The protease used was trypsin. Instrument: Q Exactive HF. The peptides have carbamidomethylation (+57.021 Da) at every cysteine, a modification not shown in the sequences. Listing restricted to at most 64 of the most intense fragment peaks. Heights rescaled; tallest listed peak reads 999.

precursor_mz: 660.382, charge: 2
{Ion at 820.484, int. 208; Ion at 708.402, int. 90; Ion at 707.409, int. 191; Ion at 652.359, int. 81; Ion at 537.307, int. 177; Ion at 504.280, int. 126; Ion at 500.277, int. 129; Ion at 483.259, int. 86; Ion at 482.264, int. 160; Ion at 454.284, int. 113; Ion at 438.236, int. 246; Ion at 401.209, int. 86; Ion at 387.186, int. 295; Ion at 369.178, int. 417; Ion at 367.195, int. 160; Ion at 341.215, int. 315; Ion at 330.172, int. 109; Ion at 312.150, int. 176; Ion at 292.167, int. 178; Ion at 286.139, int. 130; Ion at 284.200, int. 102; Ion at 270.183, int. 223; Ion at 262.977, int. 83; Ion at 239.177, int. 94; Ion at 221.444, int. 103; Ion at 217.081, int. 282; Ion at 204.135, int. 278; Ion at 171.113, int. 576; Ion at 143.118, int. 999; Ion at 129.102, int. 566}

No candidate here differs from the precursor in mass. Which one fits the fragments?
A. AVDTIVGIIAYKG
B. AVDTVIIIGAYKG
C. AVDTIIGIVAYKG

Option C. Matched b and y ions by option: 8 for A, 6 for B and 10 for C.

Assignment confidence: confident, 99%
Labelled peaks: 143.118: a2; 171.113: b2; 204.135: y2; 217.081: internal-DT; 270.183: internal-GIV; 286.139: b3; 292.167: internal-YK; 367.195: y3; 369.178: b4-H2O; 387.186: b4; 438.236: y4; 482.264: b5-H2O; 500.277: b5; 537.307: y5; 652.359: b7-H2O; 707.409: y7; 820.484: y8